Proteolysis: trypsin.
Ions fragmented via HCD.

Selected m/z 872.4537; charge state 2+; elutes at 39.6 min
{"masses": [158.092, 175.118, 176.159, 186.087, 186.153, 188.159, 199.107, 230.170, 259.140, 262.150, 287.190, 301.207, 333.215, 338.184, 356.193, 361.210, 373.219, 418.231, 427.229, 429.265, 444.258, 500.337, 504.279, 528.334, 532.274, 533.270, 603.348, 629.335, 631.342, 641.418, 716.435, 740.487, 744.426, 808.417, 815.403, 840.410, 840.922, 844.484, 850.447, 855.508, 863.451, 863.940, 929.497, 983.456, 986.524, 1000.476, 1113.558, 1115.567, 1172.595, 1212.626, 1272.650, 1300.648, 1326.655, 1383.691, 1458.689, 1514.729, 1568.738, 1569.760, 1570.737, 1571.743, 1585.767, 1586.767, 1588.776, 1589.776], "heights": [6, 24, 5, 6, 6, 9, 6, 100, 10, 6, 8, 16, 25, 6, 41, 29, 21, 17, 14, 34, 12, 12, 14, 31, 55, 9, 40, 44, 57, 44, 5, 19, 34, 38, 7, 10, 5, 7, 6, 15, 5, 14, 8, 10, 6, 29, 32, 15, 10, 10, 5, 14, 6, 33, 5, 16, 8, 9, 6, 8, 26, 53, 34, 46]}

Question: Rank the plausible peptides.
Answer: [+229.1629]-MGNVIQGGEGQAPTR [very likely]; else [+229.1629]-MGNVLQGGEGQAPTR [long shot]
The sequence fits with Ile and with Leu.

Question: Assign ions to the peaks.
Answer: y1 at 175.118; y3 at 373.219; y4 at 444.258; y6 at 629.335; y8 at 815.403; y10 at 1000.476; y11 at 1113.558; y12 at 1212.626; y14 at 1383.691; b1 at 361.210; b2 at 418.231; b3 at 532.274; b4 at 631.342; b5 at 744.426; b7 at 929.497; b8 at 986.524; b9 at 1115.567; b10 at 1172.595; b11 at 1300.648; y1-NH3 at 158.092; y2-NH3 at 259.140; y3-NH3 at 356.193; y4-NH3 at 427.229; y10-NH3 at 983.456; a1 at 333.215; a3 at 504.279; a4 at 603.348; a5 at 716.435; a11 at 1272.650; precursor-H2O^2+ at 863.451; precursor-NH3^2+ at 863.940; int QG at 186.087; int PT at 199.107; cleaved tag at 230.170

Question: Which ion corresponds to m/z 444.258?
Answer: At m/z 444.258 the ion is y4, which denotes the last 4 residues (APTR), charge 1+.